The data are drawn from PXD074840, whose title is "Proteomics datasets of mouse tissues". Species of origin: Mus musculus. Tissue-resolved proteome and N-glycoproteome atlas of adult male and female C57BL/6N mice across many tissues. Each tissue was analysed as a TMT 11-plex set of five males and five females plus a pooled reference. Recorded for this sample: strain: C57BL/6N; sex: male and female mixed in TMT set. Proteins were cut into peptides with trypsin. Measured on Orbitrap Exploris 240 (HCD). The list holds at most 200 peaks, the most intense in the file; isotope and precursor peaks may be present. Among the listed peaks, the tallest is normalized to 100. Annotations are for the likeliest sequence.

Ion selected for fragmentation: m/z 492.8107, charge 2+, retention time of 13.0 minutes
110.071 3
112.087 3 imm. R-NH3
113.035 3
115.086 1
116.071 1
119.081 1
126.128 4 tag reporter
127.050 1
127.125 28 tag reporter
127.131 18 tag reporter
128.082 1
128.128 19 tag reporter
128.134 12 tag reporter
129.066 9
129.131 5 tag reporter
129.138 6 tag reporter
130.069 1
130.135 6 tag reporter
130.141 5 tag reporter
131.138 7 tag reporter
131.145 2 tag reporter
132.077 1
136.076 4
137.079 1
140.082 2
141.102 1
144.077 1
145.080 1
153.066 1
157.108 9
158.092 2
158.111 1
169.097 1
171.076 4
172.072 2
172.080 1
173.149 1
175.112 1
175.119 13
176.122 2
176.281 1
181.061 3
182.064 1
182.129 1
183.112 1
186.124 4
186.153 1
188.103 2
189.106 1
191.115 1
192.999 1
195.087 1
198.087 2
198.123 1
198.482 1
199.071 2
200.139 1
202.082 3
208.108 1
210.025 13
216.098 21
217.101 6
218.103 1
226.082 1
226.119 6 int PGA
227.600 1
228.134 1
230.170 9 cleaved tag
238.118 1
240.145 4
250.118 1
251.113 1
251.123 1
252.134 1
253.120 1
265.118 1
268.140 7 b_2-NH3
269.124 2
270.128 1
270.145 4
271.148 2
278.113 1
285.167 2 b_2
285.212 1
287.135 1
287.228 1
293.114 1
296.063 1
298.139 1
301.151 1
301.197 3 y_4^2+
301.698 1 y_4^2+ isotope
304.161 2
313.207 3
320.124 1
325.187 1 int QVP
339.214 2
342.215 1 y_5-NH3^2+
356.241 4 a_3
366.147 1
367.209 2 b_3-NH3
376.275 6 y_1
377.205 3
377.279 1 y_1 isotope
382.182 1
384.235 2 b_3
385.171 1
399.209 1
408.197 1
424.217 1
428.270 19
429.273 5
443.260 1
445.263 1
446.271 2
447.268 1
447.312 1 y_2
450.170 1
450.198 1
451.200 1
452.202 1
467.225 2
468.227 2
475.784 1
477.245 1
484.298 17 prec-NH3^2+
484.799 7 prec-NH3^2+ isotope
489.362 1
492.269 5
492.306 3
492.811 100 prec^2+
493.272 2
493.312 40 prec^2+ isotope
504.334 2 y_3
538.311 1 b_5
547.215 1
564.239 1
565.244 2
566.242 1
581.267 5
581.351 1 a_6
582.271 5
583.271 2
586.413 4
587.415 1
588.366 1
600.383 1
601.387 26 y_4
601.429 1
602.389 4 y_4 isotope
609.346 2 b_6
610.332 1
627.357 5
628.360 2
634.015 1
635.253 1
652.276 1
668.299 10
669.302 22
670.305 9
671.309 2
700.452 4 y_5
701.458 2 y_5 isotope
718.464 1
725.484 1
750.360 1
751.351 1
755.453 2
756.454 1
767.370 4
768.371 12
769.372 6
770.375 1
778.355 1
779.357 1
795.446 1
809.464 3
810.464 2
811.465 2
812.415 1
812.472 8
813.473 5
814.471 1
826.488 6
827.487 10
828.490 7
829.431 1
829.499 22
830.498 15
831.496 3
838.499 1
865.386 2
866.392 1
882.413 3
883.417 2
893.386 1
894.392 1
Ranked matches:
#1 RQVPGAK[+229.1629] (95%)
Modifications: a TMT 6/10/11-plex tag on K7
Monoisotopic mass: 983.6079 Da
Error: -1.1 ppm
Bond coverage: 5 of 6
Protein's organism: Mus musculus
Residues the ladder does not order: R1-Q2